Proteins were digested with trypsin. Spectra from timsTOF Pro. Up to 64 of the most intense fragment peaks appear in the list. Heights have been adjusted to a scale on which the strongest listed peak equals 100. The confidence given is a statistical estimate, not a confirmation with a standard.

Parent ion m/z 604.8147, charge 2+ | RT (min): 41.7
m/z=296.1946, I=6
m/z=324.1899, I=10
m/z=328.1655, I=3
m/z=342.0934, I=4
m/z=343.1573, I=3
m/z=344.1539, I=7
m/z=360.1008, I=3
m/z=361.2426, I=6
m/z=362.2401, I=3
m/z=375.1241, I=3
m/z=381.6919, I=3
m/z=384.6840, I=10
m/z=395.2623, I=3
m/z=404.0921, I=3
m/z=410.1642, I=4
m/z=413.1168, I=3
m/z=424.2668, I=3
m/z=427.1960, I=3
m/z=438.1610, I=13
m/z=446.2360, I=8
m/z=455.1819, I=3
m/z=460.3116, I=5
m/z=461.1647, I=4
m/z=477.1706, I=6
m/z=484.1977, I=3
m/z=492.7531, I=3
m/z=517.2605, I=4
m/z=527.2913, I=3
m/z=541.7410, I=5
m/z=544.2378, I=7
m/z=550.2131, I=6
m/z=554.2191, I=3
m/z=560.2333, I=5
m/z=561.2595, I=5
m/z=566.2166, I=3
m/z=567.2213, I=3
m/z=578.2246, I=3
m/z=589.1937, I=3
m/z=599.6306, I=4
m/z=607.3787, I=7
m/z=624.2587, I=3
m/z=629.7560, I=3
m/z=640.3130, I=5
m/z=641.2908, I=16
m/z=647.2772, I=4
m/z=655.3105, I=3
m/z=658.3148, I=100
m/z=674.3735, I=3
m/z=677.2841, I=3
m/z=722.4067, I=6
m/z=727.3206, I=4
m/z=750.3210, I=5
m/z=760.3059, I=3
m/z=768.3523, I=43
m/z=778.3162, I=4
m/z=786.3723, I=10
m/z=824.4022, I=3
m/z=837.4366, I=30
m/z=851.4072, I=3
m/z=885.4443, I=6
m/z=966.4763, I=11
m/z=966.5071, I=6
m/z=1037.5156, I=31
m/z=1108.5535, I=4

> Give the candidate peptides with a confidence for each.
[-17.0265]-QLVVQPDNQGK
Probability: 0.99
Other contenders: none

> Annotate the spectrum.
y4 at 446.2360, y5 at 561.2595, y6 at 658.3148, y7 at 786.3723, y8 at 885.4443, y9^2 at 492.7531, b3 at 324.1899, y5-17 at 544.2378, y6-18 at 640.3130, y6-17 at 641.2908, y7-18 at 768.3523, y7-18^2 at 384.6840, y9-18 at 966.5071, a3 at 296.1946
Probably mixed in: TAAENDFVTLK/2 at m/z 604.81, with y3 at 361.2426, y4 at 460.3116, y5 at 607.3787, y6 at 722.4067